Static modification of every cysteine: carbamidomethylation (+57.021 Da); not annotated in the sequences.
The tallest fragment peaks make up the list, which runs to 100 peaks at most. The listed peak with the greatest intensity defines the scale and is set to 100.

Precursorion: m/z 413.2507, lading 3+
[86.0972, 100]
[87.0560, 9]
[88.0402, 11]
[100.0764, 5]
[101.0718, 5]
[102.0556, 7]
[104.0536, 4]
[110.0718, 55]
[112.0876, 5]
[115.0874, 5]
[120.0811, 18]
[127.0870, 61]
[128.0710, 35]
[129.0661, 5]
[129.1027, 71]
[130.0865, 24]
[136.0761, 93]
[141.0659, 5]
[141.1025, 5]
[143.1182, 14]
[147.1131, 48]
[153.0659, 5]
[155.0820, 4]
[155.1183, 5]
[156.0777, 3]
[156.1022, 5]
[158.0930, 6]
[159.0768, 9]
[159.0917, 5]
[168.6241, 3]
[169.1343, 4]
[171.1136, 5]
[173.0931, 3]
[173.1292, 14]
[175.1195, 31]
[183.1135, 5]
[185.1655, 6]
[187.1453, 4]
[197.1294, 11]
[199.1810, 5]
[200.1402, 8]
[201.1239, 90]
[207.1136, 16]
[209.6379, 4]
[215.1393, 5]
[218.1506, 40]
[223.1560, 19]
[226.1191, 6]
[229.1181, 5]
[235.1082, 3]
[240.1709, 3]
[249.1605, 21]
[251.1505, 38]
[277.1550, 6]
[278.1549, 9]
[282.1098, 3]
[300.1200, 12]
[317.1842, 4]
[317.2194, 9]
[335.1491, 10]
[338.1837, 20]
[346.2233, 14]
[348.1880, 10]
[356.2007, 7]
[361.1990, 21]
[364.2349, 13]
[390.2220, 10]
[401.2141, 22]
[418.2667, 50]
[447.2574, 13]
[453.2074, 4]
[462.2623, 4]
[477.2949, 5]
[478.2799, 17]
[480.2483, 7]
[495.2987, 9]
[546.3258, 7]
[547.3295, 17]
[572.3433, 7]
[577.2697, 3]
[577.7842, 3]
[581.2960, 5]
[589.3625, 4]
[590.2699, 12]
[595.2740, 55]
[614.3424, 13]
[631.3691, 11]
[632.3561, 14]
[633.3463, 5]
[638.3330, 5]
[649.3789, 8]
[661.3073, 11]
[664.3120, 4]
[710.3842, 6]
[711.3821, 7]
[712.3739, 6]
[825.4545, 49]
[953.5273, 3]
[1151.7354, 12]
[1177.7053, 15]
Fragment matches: {"y1 +K": 147.1131, "y3 +K[Carbamyl]E": 447.2574, "b2 +HL": 251.1505, "b9^2": 546.3258, "y1-H2O": 129.1027, "y1-NH3": 130.0865, "b5-H2O": 589.3625, "a2": 223.1560, "imm(L/I)": 86.0972, "imm(E)": 102.0556, "imm(H)": 110.0718, "imm(R-NH3)": 112.0876}
Plausible peptides:
* HLVTRLAK[Carbamyl]EK - 35%
Observed mass: 1236.730 Da

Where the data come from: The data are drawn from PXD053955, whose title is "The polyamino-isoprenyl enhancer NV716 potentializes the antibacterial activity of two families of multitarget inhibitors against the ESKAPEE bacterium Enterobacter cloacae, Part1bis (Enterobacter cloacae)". Biological source: Enterobacter cloacae. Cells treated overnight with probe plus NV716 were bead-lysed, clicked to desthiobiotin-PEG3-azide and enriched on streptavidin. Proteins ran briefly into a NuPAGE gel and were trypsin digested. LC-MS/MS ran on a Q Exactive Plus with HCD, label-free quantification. Sample conditions: strain: ATCC 23355; material: cell lysate; extract: streptavidin enrichment of click-labelled proteins. Digestion enzyme: trypsin. The peptides were measured on Q Exactive Plus. Multiply charged fragments may be listed at their singly charged m/z, since the data were charge-deconvoluted.